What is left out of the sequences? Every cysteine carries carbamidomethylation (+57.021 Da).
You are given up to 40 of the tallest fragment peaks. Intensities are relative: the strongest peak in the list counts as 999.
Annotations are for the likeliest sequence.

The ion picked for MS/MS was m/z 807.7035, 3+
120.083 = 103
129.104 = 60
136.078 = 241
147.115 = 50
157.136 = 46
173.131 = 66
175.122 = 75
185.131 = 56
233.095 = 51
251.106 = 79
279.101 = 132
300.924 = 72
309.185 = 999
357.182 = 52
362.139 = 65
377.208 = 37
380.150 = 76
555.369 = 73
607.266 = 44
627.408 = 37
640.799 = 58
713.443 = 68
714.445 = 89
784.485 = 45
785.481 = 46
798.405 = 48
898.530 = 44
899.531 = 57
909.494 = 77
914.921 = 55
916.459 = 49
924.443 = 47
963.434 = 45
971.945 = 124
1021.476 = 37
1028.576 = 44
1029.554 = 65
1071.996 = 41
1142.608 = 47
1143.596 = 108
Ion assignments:
* 120.083 = imm. F
* 129.104 = y1-H2O
* 136.078 = imm. Y
* 147.115 = y1
* 251.106 = a2
* 279.101 = b2
* 362.139 = b3-H2O
* 377.208 = y3
* 380.150 = b3
* 607.266 = y5
* 914.921 = y15(2+)
* 924.443 = y8
* 963.434 = y16-NH3(2+)
* 971.945 = y16(2+)
* 1021.476 = y17(2+)
* 1071.996 = y18(2+)
Proposed sequence: YDTVNYNQHTNFGFIDDTEK
P(correct): 0.90
Molecular formula: C107H149N27O38
Theoretical neutral mass: 2420.0557 Da
Precursor error: +13.6 ppm
Cleavages seen: 8 of 19
From protein: Uncharacterized protein (BTBSAS_10172, A0A1D2LE98)
Protein positions: 53-72
Protein's organism: Brochothrix thermosphacta
Precursor neutral mass: 2420.089 Da
Order taken from the database: Y1-D2, Y6-F12, G13-I15, T18-E19

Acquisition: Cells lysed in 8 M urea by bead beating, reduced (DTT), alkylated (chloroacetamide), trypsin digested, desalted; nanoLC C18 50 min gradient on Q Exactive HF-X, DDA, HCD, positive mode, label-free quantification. Experimental condition: material: bacterial cells; medium: meat simulation medium; time: exponential growth phase. The protease here was trypsin. Setup: Q Exactive HF-X, HCD.